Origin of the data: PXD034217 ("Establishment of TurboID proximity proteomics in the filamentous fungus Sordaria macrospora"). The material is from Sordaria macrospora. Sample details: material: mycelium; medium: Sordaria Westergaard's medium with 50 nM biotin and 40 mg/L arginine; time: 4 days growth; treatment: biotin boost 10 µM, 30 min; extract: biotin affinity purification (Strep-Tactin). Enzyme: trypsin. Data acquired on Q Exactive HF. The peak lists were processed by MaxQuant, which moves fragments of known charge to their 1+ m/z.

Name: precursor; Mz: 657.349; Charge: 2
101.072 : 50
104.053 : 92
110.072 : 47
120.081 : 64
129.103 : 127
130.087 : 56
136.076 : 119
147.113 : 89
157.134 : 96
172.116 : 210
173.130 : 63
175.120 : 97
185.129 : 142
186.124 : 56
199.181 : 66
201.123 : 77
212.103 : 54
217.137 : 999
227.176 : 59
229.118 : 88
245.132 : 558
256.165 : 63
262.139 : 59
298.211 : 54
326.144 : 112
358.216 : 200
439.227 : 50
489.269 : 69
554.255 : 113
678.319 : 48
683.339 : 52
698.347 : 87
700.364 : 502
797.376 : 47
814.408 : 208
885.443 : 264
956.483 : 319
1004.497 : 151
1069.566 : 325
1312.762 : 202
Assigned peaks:
147.11,y1 +K
262.14,y2 +D
489.27,y4 +NI
700.36,y6 +PN
814.41,y7 +N
885.44,y8 +A
956.48,y9 +A
1069.57,y10 +L
245.13,b2 +MI
358.22,b3 +L
129.10,y1-18
130.09,y1-17
683.34,y6-17
797.38,y7-17
217.14,a2
157.13,int. LA-28
185.13,int. LA
199.18,int. IL-28
201.12,int. ID-28
212.10,int. NP
227.18,int. IL
229.12,int. ID
256.17,int. LAA
298.21,int. ILA
326.14,int. NPN
439.23,int. PNNI
554.26,int. PNNID
104.05,immonium M
Candidate sequences:
1. MILAANPNNIDK - 0.99
Calculated mass: 1312.6809 Da
Share of listed intensity explained: 80%
Bond coverage: 8 of 11
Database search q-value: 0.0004
Protein match: Inositol-1-monophosphatase (SMACR_00999, A0A8S8ZN28)
Location: 23-34
Observed mass: 1312.683 Da
Residues the ladder does not order: M1-I2, P7-N8, N9-I10